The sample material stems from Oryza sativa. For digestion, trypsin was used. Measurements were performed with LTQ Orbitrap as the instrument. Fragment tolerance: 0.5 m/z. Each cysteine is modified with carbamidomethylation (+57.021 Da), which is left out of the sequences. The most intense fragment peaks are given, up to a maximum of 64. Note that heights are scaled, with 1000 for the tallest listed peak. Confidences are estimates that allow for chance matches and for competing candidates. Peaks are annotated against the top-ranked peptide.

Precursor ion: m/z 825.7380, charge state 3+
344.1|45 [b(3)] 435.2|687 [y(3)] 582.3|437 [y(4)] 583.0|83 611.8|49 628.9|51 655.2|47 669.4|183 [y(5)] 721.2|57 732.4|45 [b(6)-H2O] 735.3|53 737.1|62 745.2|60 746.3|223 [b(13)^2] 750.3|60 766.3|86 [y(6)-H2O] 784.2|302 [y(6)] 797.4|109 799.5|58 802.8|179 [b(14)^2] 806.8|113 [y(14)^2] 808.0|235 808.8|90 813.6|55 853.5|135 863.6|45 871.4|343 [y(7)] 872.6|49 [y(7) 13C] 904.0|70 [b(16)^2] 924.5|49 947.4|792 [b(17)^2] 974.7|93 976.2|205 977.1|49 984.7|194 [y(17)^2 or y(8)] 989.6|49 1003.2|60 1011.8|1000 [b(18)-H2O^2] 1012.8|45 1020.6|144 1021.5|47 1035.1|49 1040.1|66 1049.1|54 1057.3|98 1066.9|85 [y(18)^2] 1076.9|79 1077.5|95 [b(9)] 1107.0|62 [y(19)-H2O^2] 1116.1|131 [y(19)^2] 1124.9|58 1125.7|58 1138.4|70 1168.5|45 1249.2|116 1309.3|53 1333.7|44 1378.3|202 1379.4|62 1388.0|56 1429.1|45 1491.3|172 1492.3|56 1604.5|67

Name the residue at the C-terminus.
Arginine, i.e. R.

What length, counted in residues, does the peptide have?
21 residues.

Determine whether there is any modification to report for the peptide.
No modifications to list.

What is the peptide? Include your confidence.
MLVYQDLLTGDELLSDSFPYR, probability 99%

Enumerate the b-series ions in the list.
b3, b9, b13, b14, b16 and b17.

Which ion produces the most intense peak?
The annotation at m/z 1011.8 is b(18)-H2O^2, which stands for the first 18 residues (MLVYQDLLTGDELLSDSF), charge 2+ after loss of water.

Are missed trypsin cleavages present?
Count: 0.

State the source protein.
Translationally-controlled tumor protein homolog (TCTP, P35681), residues 1 to 21.